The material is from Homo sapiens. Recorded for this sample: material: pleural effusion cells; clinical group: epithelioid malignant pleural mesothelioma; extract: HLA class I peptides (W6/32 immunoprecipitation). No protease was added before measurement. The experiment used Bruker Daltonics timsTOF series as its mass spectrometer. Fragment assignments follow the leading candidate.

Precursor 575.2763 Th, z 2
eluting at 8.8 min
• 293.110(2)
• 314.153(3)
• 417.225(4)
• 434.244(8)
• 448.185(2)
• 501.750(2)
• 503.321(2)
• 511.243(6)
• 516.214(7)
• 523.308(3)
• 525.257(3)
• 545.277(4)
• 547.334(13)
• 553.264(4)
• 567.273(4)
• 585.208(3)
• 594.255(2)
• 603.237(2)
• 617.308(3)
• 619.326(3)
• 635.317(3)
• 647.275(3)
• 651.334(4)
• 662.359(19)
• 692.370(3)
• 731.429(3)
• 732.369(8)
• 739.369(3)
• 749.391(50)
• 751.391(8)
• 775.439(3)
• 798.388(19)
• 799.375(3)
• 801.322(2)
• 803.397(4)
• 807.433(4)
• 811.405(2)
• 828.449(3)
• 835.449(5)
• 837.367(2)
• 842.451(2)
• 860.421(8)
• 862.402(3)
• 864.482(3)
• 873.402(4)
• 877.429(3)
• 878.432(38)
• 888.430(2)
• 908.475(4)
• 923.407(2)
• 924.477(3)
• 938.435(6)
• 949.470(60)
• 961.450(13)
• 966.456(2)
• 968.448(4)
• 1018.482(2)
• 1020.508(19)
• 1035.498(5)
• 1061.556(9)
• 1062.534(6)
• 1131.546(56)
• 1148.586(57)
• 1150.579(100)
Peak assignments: [(417.225, "y3-17"), (501.750, "y9-18^2"), (547.334, "y4"), (585.208, "b6-18"), (662.359, "y5"), (732.369, "y6-17"), (749.391, "y6"), (860.421, "y7-18"), (878.432, "y7"), (949.470, "y8"), (1020.508, "y9")]
Candidate: EAAESDIMKR
Confidence in the match: confident, 99%
Mods: none | Mass error: -10.0 ppm | Intensity explained: 35% | Order taken from the database: I7-R10